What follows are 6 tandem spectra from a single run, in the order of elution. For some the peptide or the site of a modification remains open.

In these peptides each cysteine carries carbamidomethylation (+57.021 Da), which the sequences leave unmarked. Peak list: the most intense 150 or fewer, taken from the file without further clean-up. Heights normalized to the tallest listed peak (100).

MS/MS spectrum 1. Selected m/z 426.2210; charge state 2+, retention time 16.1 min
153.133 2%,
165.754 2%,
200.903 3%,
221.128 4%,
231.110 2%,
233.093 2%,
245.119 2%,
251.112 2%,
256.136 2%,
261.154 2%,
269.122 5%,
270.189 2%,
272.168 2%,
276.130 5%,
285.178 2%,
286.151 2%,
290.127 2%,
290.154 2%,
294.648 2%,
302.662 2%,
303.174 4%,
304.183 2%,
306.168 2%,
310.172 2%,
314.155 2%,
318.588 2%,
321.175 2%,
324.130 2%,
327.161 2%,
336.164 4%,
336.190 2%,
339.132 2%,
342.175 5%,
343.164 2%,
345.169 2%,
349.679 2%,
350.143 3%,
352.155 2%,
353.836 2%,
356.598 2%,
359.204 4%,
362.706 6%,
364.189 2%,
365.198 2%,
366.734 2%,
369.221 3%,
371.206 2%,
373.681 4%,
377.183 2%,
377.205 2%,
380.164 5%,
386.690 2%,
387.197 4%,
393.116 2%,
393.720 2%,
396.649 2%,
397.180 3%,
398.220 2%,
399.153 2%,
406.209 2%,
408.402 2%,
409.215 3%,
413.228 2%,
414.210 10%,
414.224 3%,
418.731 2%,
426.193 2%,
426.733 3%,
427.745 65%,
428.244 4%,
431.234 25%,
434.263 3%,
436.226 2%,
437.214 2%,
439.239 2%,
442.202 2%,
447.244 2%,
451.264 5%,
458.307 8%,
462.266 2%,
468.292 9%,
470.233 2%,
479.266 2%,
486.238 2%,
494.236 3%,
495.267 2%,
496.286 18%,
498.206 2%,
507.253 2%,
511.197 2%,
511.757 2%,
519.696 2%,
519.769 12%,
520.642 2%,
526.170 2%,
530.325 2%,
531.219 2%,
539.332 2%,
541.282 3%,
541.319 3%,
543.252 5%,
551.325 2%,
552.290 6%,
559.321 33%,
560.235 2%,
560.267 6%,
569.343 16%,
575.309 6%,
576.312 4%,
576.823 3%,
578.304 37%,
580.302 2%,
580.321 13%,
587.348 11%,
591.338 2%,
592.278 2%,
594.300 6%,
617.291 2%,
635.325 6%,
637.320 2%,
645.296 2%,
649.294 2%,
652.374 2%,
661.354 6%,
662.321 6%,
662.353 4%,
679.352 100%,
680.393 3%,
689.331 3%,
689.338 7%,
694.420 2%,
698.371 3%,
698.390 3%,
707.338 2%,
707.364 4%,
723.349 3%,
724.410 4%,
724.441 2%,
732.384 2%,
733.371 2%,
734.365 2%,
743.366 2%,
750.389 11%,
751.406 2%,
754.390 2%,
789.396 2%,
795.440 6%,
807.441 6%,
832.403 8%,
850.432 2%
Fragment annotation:
| m/z | ion |
|---|---|
| 286.151 | y(2)-NH3 |
| 303.174 | y(2) |
| 377.183 | internal TFQ |
| 413.228 | y(3)-H2O |
| 414.210 | y(3)-NH3 |
| 431.234 | y(3) |
| 578.304 | y(4) |
| 662.321 | y(5)-NH3 |
| 679.352 | y(5) |
| 732.384 | y(6)-H2O |
| 750.389 | y(6) |
Ranking: {"TATFQQR": 0.99}
Chemical formula: C36H58N12O12 | Explained intensity: 27% | Backbone bonds with an ion: 5 of 6

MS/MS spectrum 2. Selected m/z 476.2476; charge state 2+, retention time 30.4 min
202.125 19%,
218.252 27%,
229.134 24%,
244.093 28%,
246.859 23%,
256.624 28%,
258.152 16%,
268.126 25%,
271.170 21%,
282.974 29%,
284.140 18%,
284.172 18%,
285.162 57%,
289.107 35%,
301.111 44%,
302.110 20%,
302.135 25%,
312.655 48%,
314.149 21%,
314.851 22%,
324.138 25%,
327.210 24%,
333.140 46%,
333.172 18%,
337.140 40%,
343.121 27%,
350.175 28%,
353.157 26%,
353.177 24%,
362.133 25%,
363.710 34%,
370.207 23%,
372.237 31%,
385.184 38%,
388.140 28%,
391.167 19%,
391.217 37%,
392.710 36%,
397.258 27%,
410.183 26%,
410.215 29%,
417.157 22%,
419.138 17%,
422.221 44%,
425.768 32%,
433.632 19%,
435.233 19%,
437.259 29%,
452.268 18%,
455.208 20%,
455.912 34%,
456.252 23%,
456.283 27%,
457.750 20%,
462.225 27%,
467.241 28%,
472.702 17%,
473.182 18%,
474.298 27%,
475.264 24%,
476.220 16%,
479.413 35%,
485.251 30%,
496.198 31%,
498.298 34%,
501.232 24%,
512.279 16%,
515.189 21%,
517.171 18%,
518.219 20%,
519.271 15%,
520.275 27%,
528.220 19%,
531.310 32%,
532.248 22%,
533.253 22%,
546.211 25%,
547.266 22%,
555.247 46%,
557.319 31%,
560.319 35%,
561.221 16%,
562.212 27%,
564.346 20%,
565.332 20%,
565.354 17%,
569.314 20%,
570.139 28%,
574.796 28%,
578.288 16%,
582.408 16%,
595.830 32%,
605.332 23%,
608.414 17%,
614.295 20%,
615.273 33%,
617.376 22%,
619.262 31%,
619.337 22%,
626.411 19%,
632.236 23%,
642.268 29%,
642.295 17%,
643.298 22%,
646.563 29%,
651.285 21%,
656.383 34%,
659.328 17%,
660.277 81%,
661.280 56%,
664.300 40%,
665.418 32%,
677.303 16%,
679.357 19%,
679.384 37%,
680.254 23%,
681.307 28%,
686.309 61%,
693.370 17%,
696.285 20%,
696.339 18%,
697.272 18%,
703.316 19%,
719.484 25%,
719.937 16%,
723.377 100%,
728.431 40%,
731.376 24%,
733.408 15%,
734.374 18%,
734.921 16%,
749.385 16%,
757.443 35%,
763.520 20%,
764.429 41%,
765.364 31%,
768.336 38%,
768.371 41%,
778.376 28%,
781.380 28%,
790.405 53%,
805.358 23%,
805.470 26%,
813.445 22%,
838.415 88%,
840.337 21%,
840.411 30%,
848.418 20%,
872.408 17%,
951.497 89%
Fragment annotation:
| m/z | ion |
|---|---|
| 284.172 | y(2) |
| 397.258 | y(3) |
| 467.241 | precursor-H2O++ |
| 555.247 | b(4) |
| 560.319 | y(4) |
| 723.377 | y(5) |
| 838.415 | y(6) |
| 951.497 | precursor |
Ranking: {"LDYYLHK": 0.90}
Chemical formula: C46H66N10O12 | Explained intensity: 10% | Backbone bonds with an ion: 5 of 6

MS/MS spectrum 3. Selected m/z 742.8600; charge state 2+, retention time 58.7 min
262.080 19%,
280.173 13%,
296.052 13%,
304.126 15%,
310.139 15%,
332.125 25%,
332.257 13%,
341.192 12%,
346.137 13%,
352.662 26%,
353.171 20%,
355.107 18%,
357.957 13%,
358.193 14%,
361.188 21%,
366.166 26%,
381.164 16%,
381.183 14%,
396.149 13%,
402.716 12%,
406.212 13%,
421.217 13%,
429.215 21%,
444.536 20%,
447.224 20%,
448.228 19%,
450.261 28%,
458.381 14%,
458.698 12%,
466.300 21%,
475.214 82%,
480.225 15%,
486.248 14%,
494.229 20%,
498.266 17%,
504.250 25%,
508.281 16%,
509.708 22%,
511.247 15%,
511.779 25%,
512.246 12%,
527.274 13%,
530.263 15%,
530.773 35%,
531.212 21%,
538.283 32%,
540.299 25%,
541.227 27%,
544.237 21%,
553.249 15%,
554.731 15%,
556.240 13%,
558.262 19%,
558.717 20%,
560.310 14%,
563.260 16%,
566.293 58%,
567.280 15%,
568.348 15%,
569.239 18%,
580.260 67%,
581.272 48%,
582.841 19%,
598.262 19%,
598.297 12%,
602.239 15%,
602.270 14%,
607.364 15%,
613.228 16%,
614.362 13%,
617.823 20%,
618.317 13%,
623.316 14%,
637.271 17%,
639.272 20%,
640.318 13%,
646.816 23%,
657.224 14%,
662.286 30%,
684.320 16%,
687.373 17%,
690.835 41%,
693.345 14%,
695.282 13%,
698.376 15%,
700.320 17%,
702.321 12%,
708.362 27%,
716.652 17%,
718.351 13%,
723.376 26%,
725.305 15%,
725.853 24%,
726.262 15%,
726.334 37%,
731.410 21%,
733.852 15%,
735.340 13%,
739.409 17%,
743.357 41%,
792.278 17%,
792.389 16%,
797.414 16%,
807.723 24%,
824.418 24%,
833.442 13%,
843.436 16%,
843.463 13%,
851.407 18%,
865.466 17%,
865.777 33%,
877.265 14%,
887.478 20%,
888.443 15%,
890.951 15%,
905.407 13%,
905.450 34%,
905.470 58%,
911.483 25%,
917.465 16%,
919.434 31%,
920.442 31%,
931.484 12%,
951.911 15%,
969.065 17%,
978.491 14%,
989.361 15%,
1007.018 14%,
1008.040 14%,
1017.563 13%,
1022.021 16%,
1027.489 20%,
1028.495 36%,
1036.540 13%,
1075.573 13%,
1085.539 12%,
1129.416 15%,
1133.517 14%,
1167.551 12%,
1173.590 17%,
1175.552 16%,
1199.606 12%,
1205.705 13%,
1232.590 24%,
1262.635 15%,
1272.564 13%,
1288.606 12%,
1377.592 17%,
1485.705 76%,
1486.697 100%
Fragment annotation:
| m/z | ion |
|---|---|
| 366.166 | b(3) |
| 447.224 | b(4)-H2O |
| 538.283 | a(5) |
| 566.293 | b(5) |
| 580.260 | y(5) |
| 693.345 | y(6) |
| 733.852 | precursor-H2O++ |
| 792.389 | b(7) |
| 905.470 | b(8) |
| 919.434 | y(8) |
| 920.442 | y(8) iso1 |
| 1085.539 | b(10)-H2O |
| 1232.590 | b(11) |
Ranking: {"YTTVTPELPTEFS": 0.90}
Chemical formula: C68H101N13O24 | Explained intensity: 13% | Backbone bonds with an ion: 5 of 12

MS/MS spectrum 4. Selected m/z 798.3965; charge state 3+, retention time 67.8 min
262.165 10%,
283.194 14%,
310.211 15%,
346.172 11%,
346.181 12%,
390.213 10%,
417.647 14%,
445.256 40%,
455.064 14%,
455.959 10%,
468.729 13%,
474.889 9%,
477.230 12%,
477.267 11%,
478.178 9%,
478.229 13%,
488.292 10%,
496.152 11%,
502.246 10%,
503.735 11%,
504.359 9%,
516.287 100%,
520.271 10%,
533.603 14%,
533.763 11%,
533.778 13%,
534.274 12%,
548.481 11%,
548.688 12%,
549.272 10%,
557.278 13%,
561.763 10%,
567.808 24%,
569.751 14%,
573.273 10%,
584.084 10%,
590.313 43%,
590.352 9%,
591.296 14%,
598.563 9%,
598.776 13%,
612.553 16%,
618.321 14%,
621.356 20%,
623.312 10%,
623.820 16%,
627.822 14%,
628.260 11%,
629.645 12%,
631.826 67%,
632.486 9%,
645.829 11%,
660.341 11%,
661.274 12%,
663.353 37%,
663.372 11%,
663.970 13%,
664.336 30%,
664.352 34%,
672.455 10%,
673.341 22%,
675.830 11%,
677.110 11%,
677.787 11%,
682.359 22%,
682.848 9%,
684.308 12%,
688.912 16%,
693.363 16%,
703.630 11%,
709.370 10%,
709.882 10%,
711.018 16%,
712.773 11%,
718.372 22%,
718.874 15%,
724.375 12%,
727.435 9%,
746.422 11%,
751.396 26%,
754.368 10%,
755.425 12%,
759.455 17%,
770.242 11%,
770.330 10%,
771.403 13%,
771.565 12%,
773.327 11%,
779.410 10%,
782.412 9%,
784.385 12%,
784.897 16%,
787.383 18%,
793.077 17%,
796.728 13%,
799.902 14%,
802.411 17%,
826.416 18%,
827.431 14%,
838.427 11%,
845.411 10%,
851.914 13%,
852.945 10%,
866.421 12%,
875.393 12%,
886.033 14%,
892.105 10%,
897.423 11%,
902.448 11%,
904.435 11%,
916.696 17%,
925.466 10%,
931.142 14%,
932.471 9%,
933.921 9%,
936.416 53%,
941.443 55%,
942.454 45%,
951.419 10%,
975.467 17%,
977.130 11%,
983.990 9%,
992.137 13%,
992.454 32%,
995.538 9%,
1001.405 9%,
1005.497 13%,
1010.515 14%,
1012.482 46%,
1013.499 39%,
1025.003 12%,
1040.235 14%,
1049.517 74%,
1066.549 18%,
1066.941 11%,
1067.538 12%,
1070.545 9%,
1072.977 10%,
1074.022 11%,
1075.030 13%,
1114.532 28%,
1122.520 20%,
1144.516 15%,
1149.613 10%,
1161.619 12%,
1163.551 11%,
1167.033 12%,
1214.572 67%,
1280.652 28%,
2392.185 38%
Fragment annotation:
| m/z | ion |
|---|---|
| 346.172 | internal TFP |
| 346.181 | y(3) |
| 445.256 | y(4) |
| 477.230 | b(9)++ |
| 516.287 | y(5) |
| 533.778 | b(10)++ |
| 557.278 | y(10)++ |
| 590.313 | b(11)++ |
| 598.776 | y(11)-H2O++ |
| 631.826 | b(12)-H2O++ |
| 663.353 | y(6) |
| 664.336 | y(12)++ |
| 682.359 | b(13)-H2O++ |
| 682.848 | b(13)-NH3++ |
| 718.372 | b(14)-NH3++ |
| 718.874 | b(14)-NH3++ iso1 |
| 784.385 | b(15)++ |
| 826.416 | y(7) |
| 838.427 | b(8) |
| 936.416 | b(9)-NH3 |
| 941.443 | y(8) |
| 942.454 | y(8) iso1 |
| 1012.482 | y(9) |
| 1049.517 | b(10)-NH3 |
| 1066.549 | b(10) |
| 1161.619 | b(11)-H2O |
| 1214.572 | y(11) |
| 1280.652 | b(12) |
Ranking: {"QGTFPHGIDILTTADYFAVGNR": 0.99}
Chemical formula: C108H161N29O33 | Explained intensity: 36% | Backbone bonds with an ion: 12 of 21

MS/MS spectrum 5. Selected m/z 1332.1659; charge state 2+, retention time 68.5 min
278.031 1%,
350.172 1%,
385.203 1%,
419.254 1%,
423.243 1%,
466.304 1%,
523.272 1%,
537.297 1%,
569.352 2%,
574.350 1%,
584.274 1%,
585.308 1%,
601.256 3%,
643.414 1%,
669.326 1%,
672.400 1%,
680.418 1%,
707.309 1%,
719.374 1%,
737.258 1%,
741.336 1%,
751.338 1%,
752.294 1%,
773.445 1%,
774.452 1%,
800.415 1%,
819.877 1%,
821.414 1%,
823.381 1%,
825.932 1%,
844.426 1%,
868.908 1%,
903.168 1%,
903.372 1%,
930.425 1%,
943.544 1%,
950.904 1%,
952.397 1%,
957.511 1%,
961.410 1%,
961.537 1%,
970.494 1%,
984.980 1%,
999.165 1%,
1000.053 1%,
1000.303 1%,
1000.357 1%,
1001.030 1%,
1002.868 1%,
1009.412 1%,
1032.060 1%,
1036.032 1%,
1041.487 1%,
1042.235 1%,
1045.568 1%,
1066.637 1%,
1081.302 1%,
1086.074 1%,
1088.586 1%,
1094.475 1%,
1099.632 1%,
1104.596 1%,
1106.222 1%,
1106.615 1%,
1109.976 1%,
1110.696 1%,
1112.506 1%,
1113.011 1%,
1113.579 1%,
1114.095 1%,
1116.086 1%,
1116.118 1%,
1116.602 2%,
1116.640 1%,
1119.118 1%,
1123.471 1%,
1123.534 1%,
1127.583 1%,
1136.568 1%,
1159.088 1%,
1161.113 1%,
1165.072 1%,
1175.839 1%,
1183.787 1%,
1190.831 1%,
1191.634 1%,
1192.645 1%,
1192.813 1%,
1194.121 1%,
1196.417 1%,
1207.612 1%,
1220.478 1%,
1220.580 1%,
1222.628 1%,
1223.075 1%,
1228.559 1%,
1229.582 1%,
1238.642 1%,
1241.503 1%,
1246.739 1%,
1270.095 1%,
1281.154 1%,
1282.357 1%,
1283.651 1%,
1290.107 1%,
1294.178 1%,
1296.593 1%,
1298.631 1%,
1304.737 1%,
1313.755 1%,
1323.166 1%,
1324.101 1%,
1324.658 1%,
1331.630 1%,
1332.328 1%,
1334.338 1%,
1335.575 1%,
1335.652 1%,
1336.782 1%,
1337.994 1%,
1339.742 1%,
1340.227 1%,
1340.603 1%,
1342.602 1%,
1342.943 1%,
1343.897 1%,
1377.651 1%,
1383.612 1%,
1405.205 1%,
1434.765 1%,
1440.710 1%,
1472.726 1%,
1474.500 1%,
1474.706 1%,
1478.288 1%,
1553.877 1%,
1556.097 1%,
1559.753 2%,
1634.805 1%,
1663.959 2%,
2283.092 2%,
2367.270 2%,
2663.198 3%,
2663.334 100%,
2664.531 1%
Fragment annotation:
| m/z | ion |
|---|---|
| 601.256 | b(7) |
| 672.400 | y(6) |
| 751.338 | b(9)-H2O |
| 773.445 | y(7) |
| 1032.060 | y(20)++ |
| 1104.596 | y(10) |
| 1116.086 | y(22)++ |
| 1123.534 | b(13)-H2O |
| 1191.634 | y(11) |
| 1192.645 | y(11) iso1 |
| 1194.121 | y(24)-H2O++ |
| 1228.559 | b(14) |
| 1304.737 | y(12) |
| 1323.166 | precursor-H2O++ |
| 1342.602 | b(15)-NH3 |
| 1472.726 | b(16) |
| 1559.753 | b(17) |
| 2663.334 | precursor |
Ranking: {"GNSSSPAPAASITSMLSPSFTPTSVIR": 0.60, "something unlisted": 0.40}

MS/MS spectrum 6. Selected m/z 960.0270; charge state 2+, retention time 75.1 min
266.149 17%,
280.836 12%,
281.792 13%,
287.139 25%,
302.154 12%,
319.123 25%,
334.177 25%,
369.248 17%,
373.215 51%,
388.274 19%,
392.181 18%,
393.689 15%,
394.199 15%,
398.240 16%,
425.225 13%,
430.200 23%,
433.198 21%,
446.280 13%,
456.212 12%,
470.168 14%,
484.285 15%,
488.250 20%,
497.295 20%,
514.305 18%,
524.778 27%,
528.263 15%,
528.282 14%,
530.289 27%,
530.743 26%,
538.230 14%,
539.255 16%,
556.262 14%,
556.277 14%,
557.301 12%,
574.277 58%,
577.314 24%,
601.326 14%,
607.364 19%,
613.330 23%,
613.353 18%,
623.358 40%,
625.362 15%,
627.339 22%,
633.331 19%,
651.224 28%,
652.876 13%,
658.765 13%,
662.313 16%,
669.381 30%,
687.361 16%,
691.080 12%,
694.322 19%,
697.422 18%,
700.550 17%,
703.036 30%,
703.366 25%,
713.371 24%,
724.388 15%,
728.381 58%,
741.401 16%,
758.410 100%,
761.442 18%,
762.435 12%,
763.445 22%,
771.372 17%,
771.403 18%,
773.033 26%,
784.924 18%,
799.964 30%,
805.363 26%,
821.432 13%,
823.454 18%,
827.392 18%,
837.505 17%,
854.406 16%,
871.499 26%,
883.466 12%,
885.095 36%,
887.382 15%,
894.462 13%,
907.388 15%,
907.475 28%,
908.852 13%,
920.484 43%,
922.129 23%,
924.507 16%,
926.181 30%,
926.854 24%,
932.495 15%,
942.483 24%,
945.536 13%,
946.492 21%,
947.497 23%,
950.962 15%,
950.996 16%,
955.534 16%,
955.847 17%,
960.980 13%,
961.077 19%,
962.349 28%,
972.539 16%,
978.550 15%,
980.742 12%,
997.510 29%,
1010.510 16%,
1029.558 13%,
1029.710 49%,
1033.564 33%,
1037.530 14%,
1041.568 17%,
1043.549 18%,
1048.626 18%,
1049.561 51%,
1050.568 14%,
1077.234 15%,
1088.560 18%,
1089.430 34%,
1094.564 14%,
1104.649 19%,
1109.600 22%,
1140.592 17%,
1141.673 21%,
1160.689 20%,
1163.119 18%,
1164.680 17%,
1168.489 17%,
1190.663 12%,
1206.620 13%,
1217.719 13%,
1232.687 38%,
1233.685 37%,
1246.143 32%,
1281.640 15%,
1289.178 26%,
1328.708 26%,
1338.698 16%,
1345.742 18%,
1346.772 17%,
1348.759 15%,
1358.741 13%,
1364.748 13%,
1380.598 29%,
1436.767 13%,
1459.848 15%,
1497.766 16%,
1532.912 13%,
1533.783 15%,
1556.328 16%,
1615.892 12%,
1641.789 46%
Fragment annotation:
| m/z | ion |
|---|---|
| 319.123 | b(4) |
| 556.277 | b(7)-H2O |
| 574.277 | b(7) |
| 687.361 | b(8) |
| 758.410 | b(9) |
| 761.442 | y(6) |
| 871.499 | b(10) |
| 947.497 | y(7) |
| 972.539 | b(11) |
| 1140.592 | b(12)-H2O |
| 1232.687 | y(10) |
| 1233.685 | y(10) iso1 |
| 1345.742 | y(11) |
Ranking: {"SSGSAALLALTWTCLLVR": 0.90}
Chemical formula: C85H143N23O25S | Explained intensity: 13% | Backbone bonds with an ion: 7 of 17

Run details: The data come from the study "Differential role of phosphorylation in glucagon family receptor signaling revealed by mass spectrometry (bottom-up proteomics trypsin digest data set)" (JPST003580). Organism of origin: Homo sapiens. The digest was prepared with trypsin.